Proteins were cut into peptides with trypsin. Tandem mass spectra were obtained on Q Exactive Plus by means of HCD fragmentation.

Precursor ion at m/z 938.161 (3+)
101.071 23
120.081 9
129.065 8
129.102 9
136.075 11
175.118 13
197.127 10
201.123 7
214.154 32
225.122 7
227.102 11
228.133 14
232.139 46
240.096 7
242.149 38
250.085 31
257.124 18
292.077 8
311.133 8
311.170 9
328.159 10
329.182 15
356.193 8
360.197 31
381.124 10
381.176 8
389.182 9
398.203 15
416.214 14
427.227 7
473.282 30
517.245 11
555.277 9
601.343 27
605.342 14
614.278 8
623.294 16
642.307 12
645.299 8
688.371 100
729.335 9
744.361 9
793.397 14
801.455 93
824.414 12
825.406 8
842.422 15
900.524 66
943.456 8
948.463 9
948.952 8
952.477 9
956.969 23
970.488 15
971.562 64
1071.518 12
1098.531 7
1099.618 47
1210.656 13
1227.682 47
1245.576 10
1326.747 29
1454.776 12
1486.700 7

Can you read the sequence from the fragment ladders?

For precursor m/z 938.161 and charge 3+: neutral mass 2811.461 Da.

y series, C-terminal end first, starting from the mass of water plus a proton (19.018):
y1 175.118: +156.100 = R
y2 232.139: +57.021 = G
y3 360.197: +128.058 = Q
y4 473.282: +113.085 = L/I
y5 601.343: +128.061 = Q
y6 688.371: +87.028 = S
y7 801.455: +113.084 = L/I
y8 900.524: +99.069 = V
y9 971.562: +71.038 = A
y10 1099.618: +128.056 = Q
y11 1227.682: +128.064 = Q
y12 1326.747: +99.065 = V
The last y ion falls 1485.72 short of MH+, which corresponds to an open gap

b series read N-terminus first; origin at a proton (1.007):
b2 242.149: +241.142 = a gap that fits L/I + Q (order open)
b3 329.182: +87.033 = S
b4 416.214: +87.032 = S
b6 642.307: +226.093 = a gap that fits E + P (order open)
b7 729.335: +87.028 = S
b8 842.422: +113.087 = L/I
b9 970.488: +128.066 = Q
b10 1098.531: +128.043 = Q
b11 1245.576: +147.045 = M(+15.99)

Given the precursor mass, the b ion at 1245.576 and the y ion at 1326.747 break bonds that are 241.15 apart: a gap that fits L/I + Q (order open)

These steps get as far as [241.142 Da]SS[226.093 Da]SLQQM(ox)[241.15 Da]VQQAVLSQLQGR, leaving the gaps open. Read L as L or I.

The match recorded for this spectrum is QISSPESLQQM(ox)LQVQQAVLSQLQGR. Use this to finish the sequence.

QI weighs 241.143, for the gap of 241.142.
PE weighs 226.095, for the gap of 226.093.
LQ weighs 241.143, for the gap of 241.15.
Calculated mass 2811.455 Da; observed 2811.461 Da.

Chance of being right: 0.98
Ions assigned:
101.07  a1+
175.12  y1+
201.12  internal-IS
214.15  a2+
225.12  b2-NH3+
227.10  internal-PE
228.13  internal-QV
232.14  y2+
242.15  b2+
257.12  internal-QQ
311.17  b3-H2O+
328.16  internal-QQA
329.18  b3+
356.19  internal-QVQ
360.20  y3+
389.18  internal-QM(ox)L
398.20  b4-H2O+
416.21  b4+
427.23  internal-VQQA
473.28  y4+
517.25  internal-LQQM(ox)
555.28  internal-PESLQ
601.34  y5+
605.34  y11-H2O++
642.31  b6+
688.37  y6+
729.34  b7+
801.46  y7+
824.41  b8-H2O+
842.42  b8+
900.52  y8+
952.48  b9-H2O+
970.49  b9+
971.56  y9+
1098.53  b10+
1099.62  y10+
1210.66  y11-NH3+
1227.68  y11+
1245.58  b11+
1326.75  y12+